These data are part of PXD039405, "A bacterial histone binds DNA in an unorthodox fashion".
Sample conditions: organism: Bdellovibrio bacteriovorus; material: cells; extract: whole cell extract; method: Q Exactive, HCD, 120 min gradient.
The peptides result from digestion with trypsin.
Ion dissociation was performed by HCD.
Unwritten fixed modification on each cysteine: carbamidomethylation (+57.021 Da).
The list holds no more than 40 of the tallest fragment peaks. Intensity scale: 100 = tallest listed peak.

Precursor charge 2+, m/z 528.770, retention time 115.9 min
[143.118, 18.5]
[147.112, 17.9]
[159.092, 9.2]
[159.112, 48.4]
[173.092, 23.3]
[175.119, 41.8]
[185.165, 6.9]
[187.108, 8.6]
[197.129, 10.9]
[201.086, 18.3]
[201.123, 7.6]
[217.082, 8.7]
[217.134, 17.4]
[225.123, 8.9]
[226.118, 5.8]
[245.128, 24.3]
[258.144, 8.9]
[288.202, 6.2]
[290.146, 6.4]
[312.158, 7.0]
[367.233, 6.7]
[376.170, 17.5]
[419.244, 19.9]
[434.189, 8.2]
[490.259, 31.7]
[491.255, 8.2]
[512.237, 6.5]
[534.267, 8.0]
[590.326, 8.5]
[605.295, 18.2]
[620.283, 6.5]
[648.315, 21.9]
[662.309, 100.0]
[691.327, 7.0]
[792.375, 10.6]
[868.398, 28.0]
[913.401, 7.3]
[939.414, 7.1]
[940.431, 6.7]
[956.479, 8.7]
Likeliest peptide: [Gln->pyro-Glu]-QLGLGDTVDR (very strong, 99%)
Explained intensity: 31%
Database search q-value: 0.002
Source protein: UVB-resistance protein (B9G79_06835, A0A1Z3N779)
Observed mass: 1055.525 Da
Residues whose order the peaks leave open: Q1-L2, G3-L4, G5-D6, T7-V8
Ion assignments:
| m/z | ion |
|---|---|
| 175.119 | y1 |
| 197.129 | a2 |
| 225.123 | b2 |
| 290.146 | y2 |
| 490.259 | y4 |
| 662.309 | y6 |